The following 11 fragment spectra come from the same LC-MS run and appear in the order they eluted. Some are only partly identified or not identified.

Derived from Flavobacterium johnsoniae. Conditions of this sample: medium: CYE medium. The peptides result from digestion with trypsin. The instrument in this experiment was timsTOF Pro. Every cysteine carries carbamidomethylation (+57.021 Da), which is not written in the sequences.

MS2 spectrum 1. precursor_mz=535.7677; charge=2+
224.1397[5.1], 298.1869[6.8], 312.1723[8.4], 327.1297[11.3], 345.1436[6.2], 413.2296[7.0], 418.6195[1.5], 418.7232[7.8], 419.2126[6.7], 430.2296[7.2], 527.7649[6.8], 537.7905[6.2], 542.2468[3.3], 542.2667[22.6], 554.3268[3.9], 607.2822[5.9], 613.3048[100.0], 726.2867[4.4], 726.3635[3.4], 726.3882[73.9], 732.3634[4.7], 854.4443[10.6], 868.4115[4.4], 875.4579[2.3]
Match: DTQIAETHR
Confidence: almost certain
Not ruled out: none
Peak assignments: 312.1723 y(2) | 327.1297 b(3)-H2O | 345.1436 b(3) | 413.2296 y(3) | 418.7232 y(7)-H2O²⁺ | 419.2126 y(7)-NH3²⁺ | 542.2667 y(4) | 613.3048 y(5) | 726.3882 y(6) | 854.4443 y(7)

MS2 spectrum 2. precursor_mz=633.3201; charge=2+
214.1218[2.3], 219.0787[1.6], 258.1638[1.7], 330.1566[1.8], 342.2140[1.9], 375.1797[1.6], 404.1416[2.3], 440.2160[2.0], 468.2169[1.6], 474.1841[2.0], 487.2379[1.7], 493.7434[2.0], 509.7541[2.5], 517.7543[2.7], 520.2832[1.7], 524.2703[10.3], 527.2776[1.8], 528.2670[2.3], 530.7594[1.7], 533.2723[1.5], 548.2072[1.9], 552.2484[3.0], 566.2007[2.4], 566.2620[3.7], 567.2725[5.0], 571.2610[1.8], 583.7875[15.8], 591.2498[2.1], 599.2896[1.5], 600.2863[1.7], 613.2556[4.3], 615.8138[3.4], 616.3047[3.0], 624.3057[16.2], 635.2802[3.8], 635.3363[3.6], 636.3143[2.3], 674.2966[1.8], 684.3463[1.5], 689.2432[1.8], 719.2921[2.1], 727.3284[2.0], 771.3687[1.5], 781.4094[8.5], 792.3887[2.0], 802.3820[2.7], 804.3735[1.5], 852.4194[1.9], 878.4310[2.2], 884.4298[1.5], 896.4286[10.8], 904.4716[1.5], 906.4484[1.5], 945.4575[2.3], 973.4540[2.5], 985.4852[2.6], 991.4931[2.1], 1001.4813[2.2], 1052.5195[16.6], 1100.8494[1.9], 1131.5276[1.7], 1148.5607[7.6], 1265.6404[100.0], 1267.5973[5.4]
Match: VNGVDKEFTEK
Confidence: almost certain
Not ruled out: none
Peak assignments: 214.1218 b(2) | 440.2160 y(7)-NH3²⁺ | 468.2169 b(5)-NH3 | 487.2379 b(9)-NH3²⁺ | 517.7543 y(9)-H2O²⁺ | 524.2703 y(4) | 583.7875 y(10)²⁺ | 624.3057 prec-H2O²⁺ | 781.4094 y(6) | 878.4310 y(7)-H2O | 896.4286 y(7) | 973.4540 b(9)-NH3 | 1052.5195 y(9) | 1148.5607 y(10)-H2O | 1265.6404 prec

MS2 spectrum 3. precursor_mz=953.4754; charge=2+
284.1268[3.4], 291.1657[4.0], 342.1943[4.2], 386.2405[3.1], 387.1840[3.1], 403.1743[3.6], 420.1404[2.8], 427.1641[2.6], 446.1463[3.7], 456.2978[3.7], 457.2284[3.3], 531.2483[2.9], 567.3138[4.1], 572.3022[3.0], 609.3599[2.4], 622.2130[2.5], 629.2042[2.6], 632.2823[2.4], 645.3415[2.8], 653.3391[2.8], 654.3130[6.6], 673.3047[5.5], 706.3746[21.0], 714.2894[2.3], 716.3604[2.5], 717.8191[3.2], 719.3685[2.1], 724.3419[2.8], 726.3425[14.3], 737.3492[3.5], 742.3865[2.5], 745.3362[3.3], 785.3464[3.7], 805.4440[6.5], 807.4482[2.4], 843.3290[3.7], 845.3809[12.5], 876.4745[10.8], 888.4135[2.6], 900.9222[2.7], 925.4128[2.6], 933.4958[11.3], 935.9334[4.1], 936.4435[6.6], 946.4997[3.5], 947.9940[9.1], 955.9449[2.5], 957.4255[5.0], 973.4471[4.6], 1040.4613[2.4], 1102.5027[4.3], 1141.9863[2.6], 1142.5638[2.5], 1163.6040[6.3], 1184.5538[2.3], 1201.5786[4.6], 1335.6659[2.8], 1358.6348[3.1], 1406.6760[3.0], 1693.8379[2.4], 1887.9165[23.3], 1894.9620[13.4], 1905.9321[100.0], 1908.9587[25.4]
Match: ILDDNTATEGAVSSQLSGK
Confidence: highly likely
Not ruled out: none
Peak assignments: 291.1657 y(3) | 386.2405 y(4)-H2O | 457.2284 b(4) | 654.3130 b(6)-H2O | 706.3746 y(7) | 716.3604 y(15)-H2O²⁺ | 805.4440 y(8) | 876.4745 y(9) | 888.4135 y(18)-NH3²⁺ | 933.4958 y(10) | 973.4471 b(9) | 1163.6040 y(12) | 1335.6659 y(14) | 1905.9321 prec

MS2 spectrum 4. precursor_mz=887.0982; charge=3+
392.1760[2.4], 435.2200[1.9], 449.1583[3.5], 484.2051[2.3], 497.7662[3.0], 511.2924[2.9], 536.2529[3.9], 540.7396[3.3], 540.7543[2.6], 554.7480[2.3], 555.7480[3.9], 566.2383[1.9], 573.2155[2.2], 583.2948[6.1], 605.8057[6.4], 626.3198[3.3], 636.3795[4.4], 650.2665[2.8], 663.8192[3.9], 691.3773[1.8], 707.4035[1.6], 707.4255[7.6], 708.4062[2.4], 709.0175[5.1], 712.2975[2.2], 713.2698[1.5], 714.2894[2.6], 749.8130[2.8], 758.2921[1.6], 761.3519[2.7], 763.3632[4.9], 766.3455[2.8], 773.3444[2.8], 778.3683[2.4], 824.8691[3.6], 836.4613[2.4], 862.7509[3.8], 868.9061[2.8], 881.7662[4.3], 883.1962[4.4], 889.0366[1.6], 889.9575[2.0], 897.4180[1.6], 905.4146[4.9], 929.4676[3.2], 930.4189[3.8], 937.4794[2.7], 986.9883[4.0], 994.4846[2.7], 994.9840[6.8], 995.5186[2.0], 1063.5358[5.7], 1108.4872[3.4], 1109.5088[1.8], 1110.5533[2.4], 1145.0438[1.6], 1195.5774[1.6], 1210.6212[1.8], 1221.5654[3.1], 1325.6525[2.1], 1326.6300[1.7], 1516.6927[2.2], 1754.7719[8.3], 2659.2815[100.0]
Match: MAGIYHNSAYIIDTDGTEAGLYRK
Confidence: highly likely
Not ruled out: none
Peak assignments: 497.7662 y(9)²⁺ | 536.2529 b(5) | 554.7480 b(10)²⁺ | 605.8057 y(11)²⁺ | 636.3795 y(5) | 707.4255 y(6) | 824.8691 b(15)-NH3²⁺ | 836.4613 y(7) | 1108.4872 b(10) | 1210.6212 y(11) | 1221.5654 b(11) | 1325.6525 y(12) | 2659.2815 prec

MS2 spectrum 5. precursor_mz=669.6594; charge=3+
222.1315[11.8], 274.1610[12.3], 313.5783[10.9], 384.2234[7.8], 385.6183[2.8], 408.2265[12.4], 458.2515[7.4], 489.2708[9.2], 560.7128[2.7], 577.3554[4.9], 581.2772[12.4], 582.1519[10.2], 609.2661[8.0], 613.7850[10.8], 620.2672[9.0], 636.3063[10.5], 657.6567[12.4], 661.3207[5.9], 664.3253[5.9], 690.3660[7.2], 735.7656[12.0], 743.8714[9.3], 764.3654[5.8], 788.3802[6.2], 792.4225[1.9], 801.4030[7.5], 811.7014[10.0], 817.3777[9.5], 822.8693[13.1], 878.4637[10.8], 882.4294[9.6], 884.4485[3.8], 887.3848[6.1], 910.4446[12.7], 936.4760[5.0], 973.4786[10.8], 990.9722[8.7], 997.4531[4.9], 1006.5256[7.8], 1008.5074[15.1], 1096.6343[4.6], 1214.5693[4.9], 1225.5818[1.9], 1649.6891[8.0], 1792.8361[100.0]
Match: TIGYSFLDSNEKYDLNK
Confidence: highly likely
Not ruled out: none
Peak assignments: 489.2708 y(4) | 661.3207 y(11)-NH3²⁺ | 817.3777 b(14)²⁺ | 1225.5818 y(10) | 1792.8361 y(15)

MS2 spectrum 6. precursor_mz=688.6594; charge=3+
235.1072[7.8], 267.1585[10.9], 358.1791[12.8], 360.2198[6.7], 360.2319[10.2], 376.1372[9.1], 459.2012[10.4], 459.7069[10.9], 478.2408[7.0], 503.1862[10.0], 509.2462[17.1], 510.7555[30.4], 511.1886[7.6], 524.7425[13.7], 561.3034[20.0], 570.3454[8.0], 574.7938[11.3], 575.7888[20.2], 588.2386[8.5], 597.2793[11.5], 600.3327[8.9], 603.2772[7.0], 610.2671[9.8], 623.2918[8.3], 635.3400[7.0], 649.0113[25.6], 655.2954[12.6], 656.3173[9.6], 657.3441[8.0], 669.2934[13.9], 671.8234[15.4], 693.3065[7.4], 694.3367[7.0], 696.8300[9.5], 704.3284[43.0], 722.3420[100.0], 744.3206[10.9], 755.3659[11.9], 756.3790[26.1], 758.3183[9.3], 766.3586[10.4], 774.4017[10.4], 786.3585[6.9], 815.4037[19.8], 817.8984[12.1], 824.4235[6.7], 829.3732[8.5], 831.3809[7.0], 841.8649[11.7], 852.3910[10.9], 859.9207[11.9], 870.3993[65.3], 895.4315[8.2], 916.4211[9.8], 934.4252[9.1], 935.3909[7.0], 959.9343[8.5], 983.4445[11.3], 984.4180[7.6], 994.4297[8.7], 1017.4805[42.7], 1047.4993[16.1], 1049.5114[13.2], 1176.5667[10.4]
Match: EKSDVYPDLFDTMYVNK
Confidence: highly likely
Not ruled out: none
Peak assignments: 360.2198 y(3) | 459.2012 b(8)-NH3²⁺ | 459.7069 b(8)-NH3²⁺ iso1 | 509.2462 y(8)²⁺ | 511.1886 int. DTMY | 623.2918 y(10)²⁺ | 655.2954 b(11)²⁺ | 671.8234 y(11)²⁺ | 694.3367 a(6) | 696.8300 b(12)-H2O²⁺ | 704.3284 b(6)-H2O | 722.3420 b(6) | 755.3659 y(6) | 852.3910 y(7)-H2O | 870.3993 y(7) | 916.4211 b(8)-H2O | 934.4252 b(8) | 1017.4805 y(8) | 1047.4993 b(9) | 1176.5667 b(10)-H2O

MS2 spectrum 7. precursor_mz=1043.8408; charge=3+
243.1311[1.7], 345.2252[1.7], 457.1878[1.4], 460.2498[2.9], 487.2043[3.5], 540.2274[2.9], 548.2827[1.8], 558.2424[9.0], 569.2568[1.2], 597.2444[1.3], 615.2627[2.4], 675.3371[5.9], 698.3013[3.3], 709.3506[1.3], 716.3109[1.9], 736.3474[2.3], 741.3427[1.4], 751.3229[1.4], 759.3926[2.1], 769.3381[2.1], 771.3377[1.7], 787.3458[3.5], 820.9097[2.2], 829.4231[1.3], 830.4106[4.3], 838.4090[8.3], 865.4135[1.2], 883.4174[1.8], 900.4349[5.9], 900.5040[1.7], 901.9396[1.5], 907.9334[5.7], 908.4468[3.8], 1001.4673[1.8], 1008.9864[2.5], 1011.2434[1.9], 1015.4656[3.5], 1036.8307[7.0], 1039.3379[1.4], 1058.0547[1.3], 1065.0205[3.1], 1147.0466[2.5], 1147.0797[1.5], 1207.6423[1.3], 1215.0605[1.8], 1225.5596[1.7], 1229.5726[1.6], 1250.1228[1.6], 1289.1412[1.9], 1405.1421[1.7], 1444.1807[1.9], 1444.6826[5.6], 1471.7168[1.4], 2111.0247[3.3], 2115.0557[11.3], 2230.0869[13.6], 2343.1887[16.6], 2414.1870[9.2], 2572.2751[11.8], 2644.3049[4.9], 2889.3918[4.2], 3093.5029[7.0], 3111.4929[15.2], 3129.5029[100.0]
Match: ELDEAGTALDATKPFVGNADLYYQSDVAR
Confidence: almost certain
Not ruled out: none
Peak assignments: 243.1311 b(2) | 345.2252 y(3) | 460.2498 y(4) | 487.2043 b(4) | 540.2274 b(5)-H2O | 558.2424 b(5) | 597.2444 b(6)-H2O | 615.2627 b(6) | 675.3371 y(6) | 698.3013 b(7)-H2O | 716.3109 b(7) | 736.3474 y(13)²⁺ | 769.3381 b(8)-H2O | 787.3458 b(8) | 820.9097 b(16)-H2O²⁺ | 838.4090 y(7) | 900.4349 b(9) | 907.9334 y(16)²⁺ | 1001.4673 y(8) | 1015.4656 b(10) | 1065.0205 b(21)²⁺ | 1229.5726 y(10) | 1444.1807 y(27)²⁺ | 1444.6826 y(27)²⁺ iso1 | 2111.0247 b(21)-H2O | 2115.0557 y(19) | 2230.0869 y(20) | 2343.1887 y(21) | 2414.1870 y(22) | 2572.2751 y(24) | 3129.5029 prec

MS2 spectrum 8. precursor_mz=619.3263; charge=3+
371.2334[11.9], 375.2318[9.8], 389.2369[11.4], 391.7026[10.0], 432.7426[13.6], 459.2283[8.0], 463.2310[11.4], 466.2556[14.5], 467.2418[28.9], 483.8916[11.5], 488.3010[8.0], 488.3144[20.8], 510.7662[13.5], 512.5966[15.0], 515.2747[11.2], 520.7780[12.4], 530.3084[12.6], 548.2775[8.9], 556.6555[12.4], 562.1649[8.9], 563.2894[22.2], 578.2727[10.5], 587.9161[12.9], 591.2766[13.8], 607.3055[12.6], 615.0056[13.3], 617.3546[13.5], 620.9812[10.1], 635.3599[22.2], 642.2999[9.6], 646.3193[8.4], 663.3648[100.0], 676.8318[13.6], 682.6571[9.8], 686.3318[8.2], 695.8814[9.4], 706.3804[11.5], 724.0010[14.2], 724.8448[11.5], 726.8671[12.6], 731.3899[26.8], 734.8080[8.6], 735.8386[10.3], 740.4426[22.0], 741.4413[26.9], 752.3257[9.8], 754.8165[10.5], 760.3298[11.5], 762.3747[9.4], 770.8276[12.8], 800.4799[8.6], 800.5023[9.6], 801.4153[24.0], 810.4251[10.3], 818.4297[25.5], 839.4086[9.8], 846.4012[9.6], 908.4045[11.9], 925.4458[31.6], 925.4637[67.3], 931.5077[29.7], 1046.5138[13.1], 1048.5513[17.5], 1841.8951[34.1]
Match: YRFPVFDLSNEVLEK
Confidence: almost certain
Not ruled out: none
Peak assignments: 371.2334 y(3)-H2O | 389.2369 y(3) | 463.2310 b(7)²⁺ | 466.2556 y(8)²⁺ | 467.2418 b(3) | 488.3144 y(4) | 510.7662 b(8)-H2O²⁺ | 563.2894 b(9)²⁺ | 617.3546 y(5) | 663.3648 b(5) | 731.3899 y(6) | 810.4251 b(6) | 818.4297 y(7) | 925.4637 b(7) | 931.5077 y(8)

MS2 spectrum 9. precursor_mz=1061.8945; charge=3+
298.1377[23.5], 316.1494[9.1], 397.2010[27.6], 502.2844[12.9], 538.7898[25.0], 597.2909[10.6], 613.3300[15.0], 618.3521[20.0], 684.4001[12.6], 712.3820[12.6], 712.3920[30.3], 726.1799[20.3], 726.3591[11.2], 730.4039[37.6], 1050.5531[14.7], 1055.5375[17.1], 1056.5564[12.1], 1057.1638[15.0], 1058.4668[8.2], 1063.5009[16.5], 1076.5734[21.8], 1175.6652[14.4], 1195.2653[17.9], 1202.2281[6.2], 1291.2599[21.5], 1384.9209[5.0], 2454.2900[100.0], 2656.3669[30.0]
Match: DLSVITTPPPNRYPIETNVVGFNEEIIR
Confidence: about even
Not ruled out: none
Peak assignments: 298.1377 b(3)-H2O | 316.1494 b(3) | 397.2010 b(4)-H2O | 538.7898 y(9)²⁺ | 712.3920 b(7)-H2O | 730.4039 b(7) | 1076.5734 y(9) | 2454.2900 y(21) | 2656.3669 y(23)

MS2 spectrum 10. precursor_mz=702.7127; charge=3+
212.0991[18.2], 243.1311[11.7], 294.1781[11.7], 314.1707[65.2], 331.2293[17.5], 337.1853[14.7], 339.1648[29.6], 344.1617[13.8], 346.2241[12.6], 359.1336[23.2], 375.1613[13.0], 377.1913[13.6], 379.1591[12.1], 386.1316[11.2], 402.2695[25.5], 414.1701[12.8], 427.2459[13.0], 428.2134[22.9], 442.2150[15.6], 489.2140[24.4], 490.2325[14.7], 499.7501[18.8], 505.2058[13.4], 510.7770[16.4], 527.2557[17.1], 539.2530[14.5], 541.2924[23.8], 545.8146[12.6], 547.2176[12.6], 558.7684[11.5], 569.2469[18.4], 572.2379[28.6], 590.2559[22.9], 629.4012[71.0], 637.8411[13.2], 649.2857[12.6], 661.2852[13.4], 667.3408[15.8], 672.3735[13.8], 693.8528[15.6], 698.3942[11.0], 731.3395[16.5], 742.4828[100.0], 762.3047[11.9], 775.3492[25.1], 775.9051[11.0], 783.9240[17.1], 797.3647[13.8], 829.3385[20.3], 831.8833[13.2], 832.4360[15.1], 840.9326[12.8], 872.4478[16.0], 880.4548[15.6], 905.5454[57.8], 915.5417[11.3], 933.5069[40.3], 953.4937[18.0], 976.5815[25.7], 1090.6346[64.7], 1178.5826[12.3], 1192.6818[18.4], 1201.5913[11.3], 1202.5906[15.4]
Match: AIEINPNYTNAYLNLAALK
Confidence: almost certain
Not ruled out: none
Peak assignments: 314.1707 b(3) | 331.2293 y(3) | 379.1591 int. NYT | 402.2695 y(4) | 541.2924 b(5) | 545.8146 y(10)²⁺ | 590.2559 int. PNYTN | 629.4012 y(6) | 742.4828 y(7) | 905.5454 y(8) | 976.5815 y(9) | 1090.6346 y(10) | 1201.5913 b(11) | 1202.5906 b(11) iso1

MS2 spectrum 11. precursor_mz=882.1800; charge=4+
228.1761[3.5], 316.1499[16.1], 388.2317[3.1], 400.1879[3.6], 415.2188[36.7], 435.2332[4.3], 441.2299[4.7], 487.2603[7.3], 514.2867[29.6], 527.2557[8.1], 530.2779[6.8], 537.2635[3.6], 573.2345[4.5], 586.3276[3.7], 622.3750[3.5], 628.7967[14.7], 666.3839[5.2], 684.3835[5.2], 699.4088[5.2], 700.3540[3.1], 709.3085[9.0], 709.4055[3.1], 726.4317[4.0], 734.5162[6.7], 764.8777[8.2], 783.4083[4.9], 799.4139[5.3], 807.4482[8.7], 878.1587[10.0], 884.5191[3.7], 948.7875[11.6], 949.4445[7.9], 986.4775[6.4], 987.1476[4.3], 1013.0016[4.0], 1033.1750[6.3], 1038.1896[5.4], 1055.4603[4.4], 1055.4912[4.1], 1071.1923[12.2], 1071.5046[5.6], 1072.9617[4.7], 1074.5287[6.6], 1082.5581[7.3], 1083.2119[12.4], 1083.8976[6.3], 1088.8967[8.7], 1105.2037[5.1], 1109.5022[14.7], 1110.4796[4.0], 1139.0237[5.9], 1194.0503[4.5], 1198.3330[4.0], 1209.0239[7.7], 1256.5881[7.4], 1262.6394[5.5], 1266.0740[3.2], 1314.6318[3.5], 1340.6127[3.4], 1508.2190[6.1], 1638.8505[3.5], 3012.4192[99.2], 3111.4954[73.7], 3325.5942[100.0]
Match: TVDVVGLDTLVHVANGIYENCPNDEQHELFK
Confidence: highly likely
Not ruled out: none
Peak assignments: 316.1499 b(3) | 415.2188 b(4) | 514.2867 b(5) | 628.7967 y(10)²⁺ | 666.3839 b(7)-H2O | 684.3835 b(7) | 783.4083 y(6)-H2O | 799.4139 b(8) | 1139.0237 y(19)²⁺ | 1256.5881 y(10) | 3012.4192 y(26) | 3111.4954 y(27) | 3325.5942 y(29)